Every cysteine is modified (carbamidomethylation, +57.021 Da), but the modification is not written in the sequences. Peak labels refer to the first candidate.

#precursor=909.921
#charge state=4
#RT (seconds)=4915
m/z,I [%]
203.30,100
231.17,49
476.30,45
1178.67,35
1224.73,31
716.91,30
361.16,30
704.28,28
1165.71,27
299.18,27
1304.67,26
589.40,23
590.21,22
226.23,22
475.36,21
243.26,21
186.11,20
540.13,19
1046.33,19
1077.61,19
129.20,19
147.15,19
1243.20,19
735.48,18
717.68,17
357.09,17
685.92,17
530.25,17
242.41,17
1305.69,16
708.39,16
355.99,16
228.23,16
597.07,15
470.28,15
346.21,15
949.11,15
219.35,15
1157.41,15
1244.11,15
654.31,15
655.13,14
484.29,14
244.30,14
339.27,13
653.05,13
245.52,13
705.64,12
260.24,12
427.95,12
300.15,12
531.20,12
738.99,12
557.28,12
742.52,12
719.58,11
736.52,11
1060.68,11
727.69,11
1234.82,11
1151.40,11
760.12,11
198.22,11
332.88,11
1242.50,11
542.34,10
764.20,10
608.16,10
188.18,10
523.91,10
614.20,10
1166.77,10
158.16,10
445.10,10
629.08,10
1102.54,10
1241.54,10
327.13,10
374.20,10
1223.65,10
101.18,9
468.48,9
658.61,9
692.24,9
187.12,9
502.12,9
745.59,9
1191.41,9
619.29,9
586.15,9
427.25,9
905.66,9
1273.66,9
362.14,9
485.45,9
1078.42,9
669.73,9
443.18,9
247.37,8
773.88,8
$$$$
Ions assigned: 147.15 [y1+ +K], 260.24 [y2+ +I], 361.16 [y3+ +T], 476.30 [y4+ +D], 589.40 [y5+ +L], 704.28 [y6+ +D], 1077.61 [y9+ +QNM], 1304.67 [y11+ +NL], 653.05 [y11++], 716.91 [y12++ +Q], 231.17 [b2+ +MV], 346.21 [b3+ +D], 1102.54 [b19++], 1223.65 [b21++ +QN], 203.30 [a2+], 475.36 [y8++ or b4+], 362.14 [y3+ iso1], 1078.42 [y9+ iso1], 1305.69 [y11+ iso1]
Proposed sequence: MVDEDQDEEEEKDSILGQLQNLQNMDLDTIK with an M+1 precursor
Assignment confidence: 60%
Also possible: MVDEDQDEEEEKDSILGQLQNLQ[+0.9840]NMDLDTIK, 10%; MVDEDQDEEEEKDSILGQLQN[+0.9840]LQNMDLDTIK, 5%
Measured neutral mass: 3635.655 Da (M+1 peak)

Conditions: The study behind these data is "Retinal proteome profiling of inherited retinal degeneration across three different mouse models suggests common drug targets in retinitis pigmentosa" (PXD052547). The sample is from Mus musculus. Protease used: trypsin. Peptides were fragmented with HCD and the spectra were recorded on Orbitrap Fusion Lumos. MS2 resolution: low (0.5 m/z tolerance).